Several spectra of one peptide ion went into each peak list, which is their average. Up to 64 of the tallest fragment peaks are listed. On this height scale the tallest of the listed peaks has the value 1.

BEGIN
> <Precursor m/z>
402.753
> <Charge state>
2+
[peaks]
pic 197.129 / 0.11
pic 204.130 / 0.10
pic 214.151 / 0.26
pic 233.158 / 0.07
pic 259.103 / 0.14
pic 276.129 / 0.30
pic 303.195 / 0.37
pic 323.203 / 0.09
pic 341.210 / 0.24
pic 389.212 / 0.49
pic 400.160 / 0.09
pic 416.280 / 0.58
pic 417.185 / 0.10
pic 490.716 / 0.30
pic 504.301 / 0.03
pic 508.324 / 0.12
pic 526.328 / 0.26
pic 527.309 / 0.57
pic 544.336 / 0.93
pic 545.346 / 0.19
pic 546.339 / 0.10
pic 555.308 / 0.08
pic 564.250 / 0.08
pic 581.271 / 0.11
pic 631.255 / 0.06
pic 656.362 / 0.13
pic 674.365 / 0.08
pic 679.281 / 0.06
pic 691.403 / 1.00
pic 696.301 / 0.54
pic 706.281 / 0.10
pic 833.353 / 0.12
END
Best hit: LFQLVGK
Estimated confidence: 99%
Modified residues: none
Molecular formula: C39H65N9O9
Share of listed intensity explained: 62%
Bonds covered: 5 of 6
Fragment assignments: 204.130 y2+ +GK; 303.195 y3+ +V; 416.280 y4+ +L; 544.336 y5+ +Q; 691.403 y6+ +F; 389.212 b3+ +LFQ; 527.309 y5-NH3+; 233.158 a2+; 276.129 int(FQ); 341.210 int(QLV); 545.346 y5+ isotope

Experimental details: Source species: Zea mays. Fragmentation type: CID.